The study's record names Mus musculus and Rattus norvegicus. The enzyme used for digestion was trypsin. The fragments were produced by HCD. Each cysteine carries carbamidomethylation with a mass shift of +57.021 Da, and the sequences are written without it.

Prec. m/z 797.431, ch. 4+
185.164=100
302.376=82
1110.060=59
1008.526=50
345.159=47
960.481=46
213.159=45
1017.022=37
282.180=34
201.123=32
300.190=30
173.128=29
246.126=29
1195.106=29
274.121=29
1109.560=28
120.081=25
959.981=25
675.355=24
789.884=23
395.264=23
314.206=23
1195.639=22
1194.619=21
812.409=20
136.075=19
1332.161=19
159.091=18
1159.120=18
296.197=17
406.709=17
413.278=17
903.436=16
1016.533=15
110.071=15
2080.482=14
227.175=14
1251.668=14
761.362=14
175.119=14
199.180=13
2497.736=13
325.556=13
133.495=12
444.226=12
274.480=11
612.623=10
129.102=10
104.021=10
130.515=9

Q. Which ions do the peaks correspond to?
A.
m/z 185.16: a2+
m/z 1110.06: y19++ isotope
m/z 1008.53: y9+
m/z 345.16: int(CIA)
m/z 960.48: y17++ isotope
m/z 213.16: b2+
m/z 1017.02: y18++ isotope
m/z 282.18: b3-H2O+
m/z 201.12: int(IS)
m/z 300.19: b3+
m/z 173.13: int(IS-CO)
m/z 246.13: int(IC-CO)
m/z 1195.11: y21++ isotope
m/z 274.12: int(IC)
m/z 1109.56: y19++
m/z 120.08: immonium F
m/z 959.98: y17++
m/z 675.36: y6+
m/z 789.88: y14++
m/z 395.26: b4-H2O+
m/z 314.21: int(ISL)
m/z 1194.62: y21++
m/z 812.41: y7+
m/z 159.09: immonium W
m/z 1159.12: y20++
m/z 296.20: int(ISL-H2O)
m/z 406.71: y7++
m/z 413.28: b4+
m/z 903.44: y16++
m/z 1016.53: y18++
m/z 110.07: immonium H
m/z 227.18: int(LI)
m/z 761.36: y13++
m/z 175.12: y1+
m/z 199.18: int(LI-CO)
m/z 444.23: int(CIAV)

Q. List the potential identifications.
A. VISLICIAVWIINIGHFNDPVHGGSWIR
Certainty: 99%

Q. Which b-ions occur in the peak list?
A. b2, b3 and b4.

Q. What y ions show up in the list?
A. y1, y6, y7, y9, y13, y14, y16, y17, y18, y19, y20 and y21.